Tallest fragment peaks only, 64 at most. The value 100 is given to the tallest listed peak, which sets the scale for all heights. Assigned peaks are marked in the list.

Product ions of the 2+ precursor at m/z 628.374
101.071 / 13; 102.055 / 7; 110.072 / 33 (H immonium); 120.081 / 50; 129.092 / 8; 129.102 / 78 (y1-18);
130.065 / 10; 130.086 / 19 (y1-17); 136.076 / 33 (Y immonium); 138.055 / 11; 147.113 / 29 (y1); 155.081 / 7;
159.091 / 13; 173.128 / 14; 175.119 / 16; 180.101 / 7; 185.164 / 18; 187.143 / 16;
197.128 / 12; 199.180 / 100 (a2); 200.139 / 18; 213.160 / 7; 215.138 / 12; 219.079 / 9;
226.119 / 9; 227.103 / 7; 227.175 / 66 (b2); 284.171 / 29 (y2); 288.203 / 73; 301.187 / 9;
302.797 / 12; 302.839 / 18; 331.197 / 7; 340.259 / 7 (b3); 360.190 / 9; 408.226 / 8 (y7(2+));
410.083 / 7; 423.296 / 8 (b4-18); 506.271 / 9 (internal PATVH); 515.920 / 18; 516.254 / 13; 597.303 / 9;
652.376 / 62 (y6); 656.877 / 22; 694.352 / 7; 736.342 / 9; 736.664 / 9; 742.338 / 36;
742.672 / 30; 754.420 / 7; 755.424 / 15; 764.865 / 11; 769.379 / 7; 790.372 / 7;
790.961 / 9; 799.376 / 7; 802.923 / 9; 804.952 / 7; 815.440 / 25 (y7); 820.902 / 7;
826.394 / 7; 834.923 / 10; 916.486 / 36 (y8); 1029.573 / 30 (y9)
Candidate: LIITYPATVHK (confidence 99%)
Theoretical neutral mass: 1254.7336 Da
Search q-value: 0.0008
Observed mass: 1254.733 Da

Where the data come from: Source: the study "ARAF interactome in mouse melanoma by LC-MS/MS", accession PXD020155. The biological material was derived from Mus musculus. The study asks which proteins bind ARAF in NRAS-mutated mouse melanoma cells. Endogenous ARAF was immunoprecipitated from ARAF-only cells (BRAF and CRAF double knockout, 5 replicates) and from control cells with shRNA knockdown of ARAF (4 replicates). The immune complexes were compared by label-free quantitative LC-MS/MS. Recorded for this sample: strain: NRAS-mutated mouse melanoma cells; material: cultured melanoma cells; medium: HAM F-12 with 10% fetal bovine serum; extract: anti-ARAF immunoprecipitation, on-bead tryptic digest. Proteins were subjected to digestion with trypsin. Note that the data were acquired on Q Exactive HF-X with HCD fragmentation.